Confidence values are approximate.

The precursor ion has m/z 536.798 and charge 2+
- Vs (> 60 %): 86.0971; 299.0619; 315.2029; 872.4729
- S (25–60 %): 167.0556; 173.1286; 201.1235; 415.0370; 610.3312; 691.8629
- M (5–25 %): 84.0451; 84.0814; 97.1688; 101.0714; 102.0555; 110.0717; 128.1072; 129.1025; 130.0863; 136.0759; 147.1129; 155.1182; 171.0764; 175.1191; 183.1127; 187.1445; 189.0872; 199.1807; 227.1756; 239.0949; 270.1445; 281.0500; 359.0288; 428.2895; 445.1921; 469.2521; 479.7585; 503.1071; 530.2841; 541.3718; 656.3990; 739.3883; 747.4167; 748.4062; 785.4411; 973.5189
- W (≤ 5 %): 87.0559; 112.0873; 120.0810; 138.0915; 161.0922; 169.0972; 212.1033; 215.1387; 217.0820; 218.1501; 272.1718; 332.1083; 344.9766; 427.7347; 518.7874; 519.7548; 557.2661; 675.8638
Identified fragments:
- 147.1129: y1 +K
- 218.1501: y2 +A
- 315.2029: y3 +P
- 428.2895: y4 +L
- 541.3718: y5 +L
- 656.3990: y6 +D
- 785.4411: y7 +E
- 872.4729: y8 +S
- 973.5189: y9 +T
- 201.1235: b2 +VT
- 129.1025: y1-H2O
- 130.0863: y1-NH3
- 427.7347: y8-H2O^2
- 183.1127: b2-H2O
- 270.1445: b3-H2O
- 173.1286: a2
- 161.0922: TS-CO internal
- 169.0972: PA internal
- 171.0764: TS-H2O internal
- 189.0872: TS internal
- 199.1807: LL-CO internal
- 217.0820: SE internal
- 227.1756: LL internal
- 332.1083: SED internal
- 445.1921: SEDL internal
- 84.0451: immonium E-H2O
- 84.0814: immonium K-NH3
- 86.0971: immonium L/I
- 102.0555: immonium E
Candidates, best first: {"VTSEDLLPAK": 0.99}
Modifications: none
Cleavages seen: 9 of 9
Species: Drosophila melanogaster
Order taken from the database: none

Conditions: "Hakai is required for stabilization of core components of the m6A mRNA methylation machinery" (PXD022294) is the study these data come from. The sample is from Drosophila melanogaster. Sample details: strain: S2R+; material: cells; genotype: control knockdown (lacZ dsRNA). For digestion, trypsin was used. MS instrument: Q Exactive Plus | fragmentation: HCD.